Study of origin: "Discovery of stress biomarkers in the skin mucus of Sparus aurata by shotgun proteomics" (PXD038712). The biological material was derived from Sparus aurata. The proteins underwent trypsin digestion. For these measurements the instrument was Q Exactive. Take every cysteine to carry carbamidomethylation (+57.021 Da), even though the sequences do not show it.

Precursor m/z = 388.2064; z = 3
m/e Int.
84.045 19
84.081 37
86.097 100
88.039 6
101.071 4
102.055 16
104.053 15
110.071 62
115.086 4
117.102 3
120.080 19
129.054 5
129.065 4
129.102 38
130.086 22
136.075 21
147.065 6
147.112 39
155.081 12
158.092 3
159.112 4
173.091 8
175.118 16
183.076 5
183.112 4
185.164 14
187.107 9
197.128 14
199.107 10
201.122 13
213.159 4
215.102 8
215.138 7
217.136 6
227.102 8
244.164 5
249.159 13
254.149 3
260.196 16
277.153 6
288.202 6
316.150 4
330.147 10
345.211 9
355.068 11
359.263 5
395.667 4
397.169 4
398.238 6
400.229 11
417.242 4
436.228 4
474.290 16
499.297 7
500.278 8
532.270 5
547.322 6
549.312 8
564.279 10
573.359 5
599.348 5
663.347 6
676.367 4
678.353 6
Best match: HPEASHMLLK
Confidence: firm
Also possible: nothing close
Formula: C51H83N15O14S
Theoretical neutral mass: 1161.5965 Da
Matched intensity: 50%
Cleavages seen: 5 of 9
From protein: Uroporphyrinogen decarboxylase (UROD, A0A671WWX7)
Organism: Sparus aurata
Residues the ladder does not order: H1-E3, A4-H6
Assignments:
y1 147.112
y2 260.196
y7^2 400.229
b6^2 330.147
b7^2 395.667
y1-H2O 129.102
y1-NH3 130.086
immonium E-H2O 84.045
immonium K-NH3 84.081
immonium L/I 86.097
immonium E 102.055
immonium M 104.053
immonium H 110.071